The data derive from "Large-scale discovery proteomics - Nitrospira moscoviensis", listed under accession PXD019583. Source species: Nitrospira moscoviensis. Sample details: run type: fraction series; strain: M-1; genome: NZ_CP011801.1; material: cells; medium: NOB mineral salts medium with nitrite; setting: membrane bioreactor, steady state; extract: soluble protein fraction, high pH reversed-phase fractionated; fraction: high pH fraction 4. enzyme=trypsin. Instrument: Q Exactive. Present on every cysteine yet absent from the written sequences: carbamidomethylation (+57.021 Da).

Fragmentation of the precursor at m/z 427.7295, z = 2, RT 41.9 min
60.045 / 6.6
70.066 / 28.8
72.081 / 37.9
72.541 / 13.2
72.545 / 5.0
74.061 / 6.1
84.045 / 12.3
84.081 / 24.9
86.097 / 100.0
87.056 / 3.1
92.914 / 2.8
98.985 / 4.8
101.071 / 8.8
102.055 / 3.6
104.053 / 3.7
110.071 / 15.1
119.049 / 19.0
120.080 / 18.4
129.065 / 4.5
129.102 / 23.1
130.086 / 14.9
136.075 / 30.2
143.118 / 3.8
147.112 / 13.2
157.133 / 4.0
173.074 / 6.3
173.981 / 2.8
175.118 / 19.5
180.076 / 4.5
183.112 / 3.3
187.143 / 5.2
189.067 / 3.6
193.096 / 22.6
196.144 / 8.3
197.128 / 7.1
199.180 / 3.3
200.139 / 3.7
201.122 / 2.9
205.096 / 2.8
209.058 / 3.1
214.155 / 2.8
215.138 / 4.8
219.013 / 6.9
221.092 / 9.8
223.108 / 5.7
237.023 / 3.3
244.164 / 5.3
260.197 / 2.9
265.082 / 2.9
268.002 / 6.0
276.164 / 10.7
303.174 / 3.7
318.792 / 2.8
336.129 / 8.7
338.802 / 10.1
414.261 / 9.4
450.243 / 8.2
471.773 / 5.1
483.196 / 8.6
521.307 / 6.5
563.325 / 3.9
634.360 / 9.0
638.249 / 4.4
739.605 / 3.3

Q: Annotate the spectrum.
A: {"Imm-Q-NH3": 84.045, "Imm-L/I": 86.097, "Imm-Q": 101.071, "Imm-F": 120.080, "Imm-Y": 136.075, "y1": 175.118, "a2": 193.096, "b2": 221.092, "y2": 303.174, "y3": 450.243, "y4": 563.325, "y5": 634.360}

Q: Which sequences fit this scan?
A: GYALFQR (98%)